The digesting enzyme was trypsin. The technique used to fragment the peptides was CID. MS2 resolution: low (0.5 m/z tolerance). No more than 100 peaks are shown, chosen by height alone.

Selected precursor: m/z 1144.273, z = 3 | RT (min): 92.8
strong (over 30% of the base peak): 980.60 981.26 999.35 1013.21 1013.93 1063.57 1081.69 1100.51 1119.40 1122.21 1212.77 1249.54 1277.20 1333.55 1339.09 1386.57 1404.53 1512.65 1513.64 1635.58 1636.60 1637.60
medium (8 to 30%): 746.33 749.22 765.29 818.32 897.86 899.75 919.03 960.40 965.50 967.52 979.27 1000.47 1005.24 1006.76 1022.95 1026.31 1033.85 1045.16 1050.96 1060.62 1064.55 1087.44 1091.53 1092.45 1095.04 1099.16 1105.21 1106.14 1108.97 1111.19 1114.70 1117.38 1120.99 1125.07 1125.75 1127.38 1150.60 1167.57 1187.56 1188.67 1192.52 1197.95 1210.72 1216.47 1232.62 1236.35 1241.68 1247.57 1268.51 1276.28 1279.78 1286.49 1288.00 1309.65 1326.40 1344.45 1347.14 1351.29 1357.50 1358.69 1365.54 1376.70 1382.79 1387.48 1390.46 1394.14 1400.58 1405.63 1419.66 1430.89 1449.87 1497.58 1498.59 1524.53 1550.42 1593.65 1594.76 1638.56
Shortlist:
* EIYPYVIQELRPTLN[Deamidated]ELGISTPEELGLDKV selected as M+1, 75%
* EIYPYVIQ[Deamidated]ELRPTLNELGISTPEELGLDKV selected as M+1, 5%
* EIYPYVIQ[Deamidated]ELRPTLN[Deamidated]ELGISTPEELGLDKV, 5%
Measured neutral mass: 3429.797 Da (M+1 peak)
Assignments, assuming the first:
| m/z | ion |
|---|---|
| 980.60 | b16++ |
| 1512.65 | y27++ |
| 1013.93 | y19++ |
| 1333.55 | y24++ |
| 1404.53 | b11 |
| 1386.57 | b11-H2O |
| 1122.21 | b19++ |
| 999.35 | y9 |
| 1100.51 | y10 |
| 1212.77 | y22++ |
| 1187.56 | y11 |
| 1357.50 | y13 |
| 1091.53 | y20++ |
| 1117.38 | b9-H2O |
| 1188.67 | y11 M+1 |
| 1000.47 | y9 M+1 |
| 1387.48 | b11-H2O M+1 |
| 1405.63 | b11 M+1 |
| 1358.69 | y13 M+1 |
| 1382.79 | y25++ |
| 765.29 | b6 |